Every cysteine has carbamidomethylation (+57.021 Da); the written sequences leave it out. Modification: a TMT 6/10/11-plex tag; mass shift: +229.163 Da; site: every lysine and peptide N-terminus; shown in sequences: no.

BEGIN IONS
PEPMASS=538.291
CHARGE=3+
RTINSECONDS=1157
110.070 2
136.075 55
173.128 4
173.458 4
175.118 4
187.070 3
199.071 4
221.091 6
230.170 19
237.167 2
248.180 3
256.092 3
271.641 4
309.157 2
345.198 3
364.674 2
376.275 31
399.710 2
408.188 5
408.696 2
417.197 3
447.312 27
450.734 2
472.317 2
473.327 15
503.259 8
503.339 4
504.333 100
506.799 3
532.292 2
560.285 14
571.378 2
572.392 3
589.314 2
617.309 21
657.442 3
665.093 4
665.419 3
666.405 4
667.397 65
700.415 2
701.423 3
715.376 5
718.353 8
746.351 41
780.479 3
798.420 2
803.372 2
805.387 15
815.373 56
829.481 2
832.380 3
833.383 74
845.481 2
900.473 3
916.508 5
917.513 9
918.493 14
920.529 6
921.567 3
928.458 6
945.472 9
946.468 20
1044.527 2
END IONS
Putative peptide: N(+0.98)GTGGESIYGAK - secure, 99%
Formula: C64[13C]8H115N15[15N]2O24
Matched intensity: 77%
Bonds covered: 9 of 11
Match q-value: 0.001
Matched peaks:
  136.08 imm(Y)
  187.07 int(GE)
  221.09 int(YG)
  230.17 whole tag
  345.20 b(1)+
  376.28 y(1)+
  447.31 y(2)+
  504.33 y(3)+
  532.29 a(4)+
  560.29 b(4)+
  589.31 a(5)+
  617.31 b(5)+
  667.40 y(4)+
  718.35 a(6)+
  746.35 b(6)+
  780.48 y(5)+
  805.39 a(7)+
  815.37 b(7)-H2O+
  833.38 b(7)+
  928.46 b(8)-H2O+
  946.47 b(8)+

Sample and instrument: The sample was taken from Arabidopsis thaliana. Experimental condition: material: seedling. The digest was prepared with trypsin. MS2 spectra: HCD, acquired on Q Exactive.